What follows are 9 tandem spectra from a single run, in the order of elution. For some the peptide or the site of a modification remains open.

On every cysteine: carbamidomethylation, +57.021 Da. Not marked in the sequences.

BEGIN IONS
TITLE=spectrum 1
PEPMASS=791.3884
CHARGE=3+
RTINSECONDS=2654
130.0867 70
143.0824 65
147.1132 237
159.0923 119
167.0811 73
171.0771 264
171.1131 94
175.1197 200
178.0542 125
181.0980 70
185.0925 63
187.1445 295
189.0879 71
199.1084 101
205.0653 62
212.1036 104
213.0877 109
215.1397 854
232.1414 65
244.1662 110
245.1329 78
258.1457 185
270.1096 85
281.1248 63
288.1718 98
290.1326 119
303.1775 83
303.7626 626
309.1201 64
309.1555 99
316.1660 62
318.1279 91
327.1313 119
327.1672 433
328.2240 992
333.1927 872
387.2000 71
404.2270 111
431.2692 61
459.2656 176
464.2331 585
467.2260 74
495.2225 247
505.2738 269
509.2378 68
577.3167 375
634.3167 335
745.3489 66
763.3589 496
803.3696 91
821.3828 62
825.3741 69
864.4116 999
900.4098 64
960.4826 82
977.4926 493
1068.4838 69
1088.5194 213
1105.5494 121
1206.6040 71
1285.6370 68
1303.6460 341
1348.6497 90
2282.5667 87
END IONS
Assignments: 175.12 [y1], 232.14 [y2], 303.18 [y3], 404.23 [y4], 505.27 [y5], 634.32 [y6], 763.36 [y7], 864.41 [y8], 977.49 [y9], 1105.55 [y10], 1206.60 [y11], 1303.65 [y12], 258.15 [b3], 900.41 [b10], 387.20 [y4-NH3], 745.35 [y7-H2O], 1088.52 [y10-NH3], 1285.64 [y12-H2O], 327.17 [b4-H2O], 825.37 [b9-H2O], 212.10 [internal GGP], 270.11 [internal PN(+0.98)G], 327.13 [internal PN(+0.98)GG], 495.22 [internal PN(+0.98)GGPA]
Sequence: SGLSTQPN(+0.98)GGPAPTQLTEETTAGR at M+1
Conf.: 85%
Other candidates: anything else, 15%
Modified residues: deamidation on N8

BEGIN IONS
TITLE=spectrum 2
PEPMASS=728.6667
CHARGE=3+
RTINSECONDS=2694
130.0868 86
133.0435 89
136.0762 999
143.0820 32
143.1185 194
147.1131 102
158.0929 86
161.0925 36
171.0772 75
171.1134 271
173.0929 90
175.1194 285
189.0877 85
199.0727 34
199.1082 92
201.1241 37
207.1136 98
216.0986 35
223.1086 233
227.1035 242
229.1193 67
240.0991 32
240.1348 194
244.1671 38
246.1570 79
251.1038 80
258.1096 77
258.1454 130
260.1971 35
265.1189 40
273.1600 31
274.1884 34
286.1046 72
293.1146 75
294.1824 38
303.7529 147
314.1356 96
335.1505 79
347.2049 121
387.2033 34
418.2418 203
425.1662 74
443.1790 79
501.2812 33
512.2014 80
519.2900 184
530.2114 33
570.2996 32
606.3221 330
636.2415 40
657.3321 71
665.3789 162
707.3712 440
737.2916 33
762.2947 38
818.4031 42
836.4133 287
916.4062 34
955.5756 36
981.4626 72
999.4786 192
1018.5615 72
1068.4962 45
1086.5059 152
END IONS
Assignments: 175.12 [y1], 246.16 [y2], 347.20 [y3], 418.24 [y4], 519.29 [y5], 606.32 [y6], 707.37 [y7], 836.41 [y8], 999.48 [y9], 1086.51 [y10], 171.11 [b2], 258.15 [b3], 158.09 [y1-NH3], 501.28 [y5-H2O], 818.40 [y8-H2O], 981.46 [y9-H2O], 1068.50 [y10-H2O], 240.13 [b3-H2O], 387.20 [b4-H2O], 916.41 [b9-H2O], 143.12 [a2], 161.09 [internal TS-CO], 171.08 [internal TS-H2O], 173.09 [internal TA], 189.09 [internal TS], 199.11 [internal PE-CO], 223.11 [internal SY-CO], 227.10 [internal PE], 251.10 [internal SY], 265.12 [internal YE-CO], 293.11 [internal YE], 314.14 [internal PES], 443.18 [internal PESE], 530.21 [internal PESES], 136.08 [immonium Y]
Sequence: VASFPESESYSYETSTATAR at M+1
Conf.: 99%
Modified residues: none

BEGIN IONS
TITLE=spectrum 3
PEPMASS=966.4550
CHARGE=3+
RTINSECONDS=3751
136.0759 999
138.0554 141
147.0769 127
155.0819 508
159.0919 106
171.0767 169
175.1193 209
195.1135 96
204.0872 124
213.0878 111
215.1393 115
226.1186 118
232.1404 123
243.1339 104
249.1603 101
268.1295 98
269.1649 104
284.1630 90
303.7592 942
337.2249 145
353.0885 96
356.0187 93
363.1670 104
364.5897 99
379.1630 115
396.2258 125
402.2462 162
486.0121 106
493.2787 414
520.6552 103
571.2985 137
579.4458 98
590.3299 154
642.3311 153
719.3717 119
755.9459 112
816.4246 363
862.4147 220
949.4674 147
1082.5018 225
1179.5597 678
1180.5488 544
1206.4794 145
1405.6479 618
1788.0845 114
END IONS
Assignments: 175.12 [y1], 232.14 [y2], 571.30 [y5], 642.33 [y6], 862.41 [y8], 1082.50 [y10], 1179.56 [y11], 1405.65 [y13], 949.47 [y18++], 396.23 [internal PGLQ], 493.28 [internal PPGLQ], 590.33 [internal PPPGLQ], 136.08 [immonium Y]
Sequence: GGMDYTYIPPPGLQPEPGYGYAPNQGR at M+2
Conf.: 90%
Modified residues: none

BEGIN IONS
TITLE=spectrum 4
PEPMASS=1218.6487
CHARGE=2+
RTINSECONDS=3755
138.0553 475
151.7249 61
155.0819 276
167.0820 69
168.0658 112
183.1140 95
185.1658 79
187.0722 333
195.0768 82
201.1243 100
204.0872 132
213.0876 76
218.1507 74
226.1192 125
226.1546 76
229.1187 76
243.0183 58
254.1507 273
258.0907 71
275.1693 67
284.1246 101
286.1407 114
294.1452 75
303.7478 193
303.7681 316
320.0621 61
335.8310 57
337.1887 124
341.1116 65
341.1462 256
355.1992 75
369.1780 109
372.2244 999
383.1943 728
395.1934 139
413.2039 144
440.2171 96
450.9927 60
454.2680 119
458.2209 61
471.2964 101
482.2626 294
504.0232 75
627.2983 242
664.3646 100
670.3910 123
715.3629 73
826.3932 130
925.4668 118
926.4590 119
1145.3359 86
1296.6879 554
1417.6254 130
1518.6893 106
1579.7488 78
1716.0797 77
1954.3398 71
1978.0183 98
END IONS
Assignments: 218.15 [y2], 275.17 [y3], 372.22 [y4], 471.30 [y5], 670.39 [y7], 1296.69 [y13], 187.07 [b2], 286.14 [b3], 458.22 [b5], 201.12 [y2-NH3], 355.20 [y4-NH3], 454.27 [y5-NH3], 369.18 [b4-H2O], 440.22 [b5-H2O], 226.12 [internal APG], 254.15 [internal PGV], 383.19 [internal PGVE], 413.20 [internal PSVE], 482.26 [internal PGVEV], 627.30 [internal PSVEVD]
Sequence: GEVTAPGVEVSLPSVEVDAQVPGAK at M+1
Conf.: 90%
Modified residues: none

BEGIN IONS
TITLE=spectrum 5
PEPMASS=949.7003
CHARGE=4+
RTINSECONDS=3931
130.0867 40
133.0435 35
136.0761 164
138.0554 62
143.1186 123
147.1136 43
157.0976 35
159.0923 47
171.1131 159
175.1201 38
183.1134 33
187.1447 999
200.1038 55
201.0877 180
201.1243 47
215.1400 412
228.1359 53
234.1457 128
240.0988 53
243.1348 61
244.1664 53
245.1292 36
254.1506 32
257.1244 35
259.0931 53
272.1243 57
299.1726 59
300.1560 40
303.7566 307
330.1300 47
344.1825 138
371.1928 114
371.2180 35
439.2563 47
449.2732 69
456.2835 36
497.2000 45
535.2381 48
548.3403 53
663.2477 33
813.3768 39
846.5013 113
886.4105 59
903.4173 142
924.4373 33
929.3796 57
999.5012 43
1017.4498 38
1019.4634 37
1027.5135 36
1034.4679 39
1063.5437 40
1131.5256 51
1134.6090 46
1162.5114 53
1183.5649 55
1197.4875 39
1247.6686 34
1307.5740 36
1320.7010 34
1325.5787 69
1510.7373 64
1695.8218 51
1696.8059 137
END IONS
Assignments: 147.11 [y1], 234.15 [y2], 535.24 [y5], 903.42 [y8], 1034.47 [y9], 1162.51 [y11], 1325.58 [y12], 171.11 [b2], 300.16 [b3], 371.19 [b4], 886.41 [b9], 999.50 [b10], 130.09 [y1-NH3], 1307.57 [y12-H2O], 1183.56 [b12-H2O], 143.12 [a2], 272.12 [internal AEA], 299.17 [internal VQA], 330.13 [internal AEE], 136.08 [immonium Y]
Sequence: VAEALESEGLMAEEVQAVQQQEVYGAMPRDEGDSK at M+2
Conf.: 75%
Other candidates: VAEALESEGLMAEEVQAVQQ(+0.98)QEVYGAMPRDEGDSK at M+1, 5%; VAEALESEGLMAEEVQAVQQQ(+0.98)EVYGAMPRDEGDSK at M+1, 5%; VAEALESEGLMAEEVQAVQ(+0.98)QQEVYGAMPRDEGDSK at M+1, 5%

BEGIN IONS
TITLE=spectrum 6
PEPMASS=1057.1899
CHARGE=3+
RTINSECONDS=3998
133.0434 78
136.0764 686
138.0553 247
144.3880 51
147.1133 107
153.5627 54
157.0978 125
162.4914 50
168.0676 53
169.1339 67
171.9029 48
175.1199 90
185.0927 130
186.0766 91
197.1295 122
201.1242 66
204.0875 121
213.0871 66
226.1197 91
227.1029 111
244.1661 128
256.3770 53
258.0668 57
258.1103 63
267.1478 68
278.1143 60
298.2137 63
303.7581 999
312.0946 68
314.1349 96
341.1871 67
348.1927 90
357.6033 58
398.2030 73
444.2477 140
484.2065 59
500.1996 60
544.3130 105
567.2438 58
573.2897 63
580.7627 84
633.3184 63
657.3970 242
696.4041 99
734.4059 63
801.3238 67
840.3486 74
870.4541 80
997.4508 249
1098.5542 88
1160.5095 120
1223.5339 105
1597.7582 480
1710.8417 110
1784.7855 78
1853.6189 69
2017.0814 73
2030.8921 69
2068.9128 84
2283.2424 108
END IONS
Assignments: 147.11 [y1], 1098.55 [y10], 1597.76 [y15], 1710.84 [y16], 185.09 [b2], 314.13 [b3], 500.20 [b5], 801.32 [b8], 997.45 [b10], 1160.51 [b11], 157.10 [a2], 258.11 [internal EGA], 298.21 [internal LAL], 348.19 [internal YLA], 484.21 [internal PEEGA], 544.31 [internal PVYLA], 657.40 [internal PVYLAL], 136.08 [immonium Y]
Sequence: SPEEGAETPVYLALLPSDAEGPHGEFVVEK at M+2
Conf.: 90%
Modified residues: none

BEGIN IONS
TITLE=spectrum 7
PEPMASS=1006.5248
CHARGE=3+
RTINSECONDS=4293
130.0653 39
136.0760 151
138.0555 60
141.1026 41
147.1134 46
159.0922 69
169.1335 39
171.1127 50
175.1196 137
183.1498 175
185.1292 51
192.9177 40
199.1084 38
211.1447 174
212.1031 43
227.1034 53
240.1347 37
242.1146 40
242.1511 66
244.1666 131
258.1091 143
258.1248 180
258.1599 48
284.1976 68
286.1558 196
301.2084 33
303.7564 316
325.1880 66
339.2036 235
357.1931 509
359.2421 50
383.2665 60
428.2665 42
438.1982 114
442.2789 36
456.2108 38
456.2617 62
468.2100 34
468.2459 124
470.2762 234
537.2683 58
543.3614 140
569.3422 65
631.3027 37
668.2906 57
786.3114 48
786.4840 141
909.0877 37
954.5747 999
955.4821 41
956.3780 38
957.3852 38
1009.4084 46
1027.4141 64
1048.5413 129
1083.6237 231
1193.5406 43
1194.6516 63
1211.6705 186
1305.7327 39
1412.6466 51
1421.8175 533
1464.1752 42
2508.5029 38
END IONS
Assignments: 175.12 [y1], 359.24 [y3], 543.36 [y5], 786.48 [y8], 954.57 [y10], 1083.62 [y11], 1211.67 [y12], 1421.82 [y14], 286.16 [b2], 357.19 [b3], 456.26 [b4], 569.34 [b5], 1194.65 [y12-NH3], 258.16 [a2], 428.27 [a4], 171.11 [internal AV], 183.15 [internal LP-CO], 185.13 [internal AI], 199.11 [internal PE-CO], 211.14 [internal LP], 227.10 [internal PE], 240.13 [internal AAP], 242.11 [internal PGS], 242.15 [internal LQ], 258.11 [internal QE], 258.12 [internal WA], 284.20 [internal AVL], 339.20 [internal PLQ], 468.21 [internal PGSPE], 468.25 [internal PLQE], 470.28 [internal WAVL], 159.09 [immonium W]
Sequence: VWAVLPGSPEEACGAAPLQEPAGSVAILAR at M+1
Conf.: 90%
Modified residues: only the fixed ones

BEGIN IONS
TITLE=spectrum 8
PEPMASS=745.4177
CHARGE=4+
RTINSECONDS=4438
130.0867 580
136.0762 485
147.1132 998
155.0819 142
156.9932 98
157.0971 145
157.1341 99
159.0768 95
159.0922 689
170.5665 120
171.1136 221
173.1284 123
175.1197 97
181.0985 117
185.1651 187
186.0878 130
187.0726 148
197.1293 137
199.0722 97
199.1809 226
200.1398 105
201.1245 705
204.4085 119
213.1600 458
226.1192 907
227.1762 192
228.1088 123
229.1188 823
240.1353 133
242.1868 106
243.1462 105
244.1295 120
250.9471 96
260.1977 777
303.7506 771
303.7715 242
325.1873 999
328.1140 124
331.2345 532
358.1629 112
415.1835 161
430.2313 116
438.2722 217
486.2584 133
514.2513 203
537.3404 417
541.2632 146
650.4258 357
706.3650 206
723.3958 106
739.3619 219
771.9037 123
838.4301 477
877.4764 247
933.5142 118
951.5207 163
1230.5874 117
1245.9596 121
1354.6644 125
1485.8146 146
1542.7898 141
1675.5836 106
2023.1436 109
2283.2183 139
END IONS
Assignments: 147.11 [y1], 260.20 [y2], 331.23 [y3], 1485.81 [y14], 771.90 [y15++], 229.12 [b2], 358.16 [b3], 415.18 [b4], 514.25 [b5], 739.36 [b7], 838.43 [b8], 951.52 [b9], 130.09 [y1-NH3], 242.19 [y2-H2O], 933.51 [b9-H2O], 201.12 [a2], 486.26 [a5], 226.12 [internal AGP], 325.19 [internal VPQ], 438.27 [internal PQVL], 537.34 [internal PQVLV], 650.43 [internal PQVLVL]
Sequence: VEEGVPQVLVLISAGPSSDEIRDGVVALK at M+2
Conf.: 90%
Modified residues: none

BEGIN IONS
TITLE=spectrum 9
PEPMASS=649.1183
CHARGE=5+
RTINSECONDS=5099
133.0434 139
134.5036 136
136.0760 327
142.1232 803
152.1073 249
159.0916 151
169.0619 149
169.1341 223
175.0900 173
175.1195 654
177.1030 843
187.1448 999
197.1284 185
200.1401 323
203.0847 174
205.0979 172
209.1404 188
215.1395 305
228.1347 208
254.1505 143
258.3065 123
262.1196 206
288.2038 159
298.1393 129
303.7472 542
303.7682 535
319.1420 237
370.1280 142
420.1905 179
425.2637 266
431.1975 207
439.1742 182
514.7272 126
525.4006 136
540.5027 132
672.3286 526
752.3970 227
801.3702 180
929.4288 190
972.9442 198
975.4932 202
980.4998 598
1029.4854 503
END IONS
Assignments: 175.12 [y1], 288.20 [y2], 425.26 [y3], 672.33 [y5], 801.37 [y6], 929.43 [y8], 972.94 [y17++], 1029.49 [y18++], 215.14 [b2], 197.13 [b2-H2O], 254.15 [b3-H2O], 187.14 [a2], 319.14 [internal GFN], 420.19 [internal TGFN], 439.17 [internal WDH], 133.04 [immonium C(cam)], 159.09 [immonium W]
Sequence: LTGFNIWDHVLSNEEIRETGGAESCHIR at M+1
Conf.: 85%
Other candidates: anything else, 15%
Modified residues: only the fixed ones

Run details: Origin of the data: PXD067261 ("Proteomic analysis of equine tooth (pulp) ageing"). The analysed material came from Equus caballus. Label-free proteomics of horse cheek tooth dental pulp to characterise protein changes with ageing and dental disease. Teeth came from mature adult, old healthy and diseased (apical infection) horses, with old healthy teeth as age-matched controls for disease. Sample conditions: material: dental pulp of cheek tooth; extract: guanidine hydrochloride extract. Digestion enzyme: trypsin. The data come from Q Exactive HF.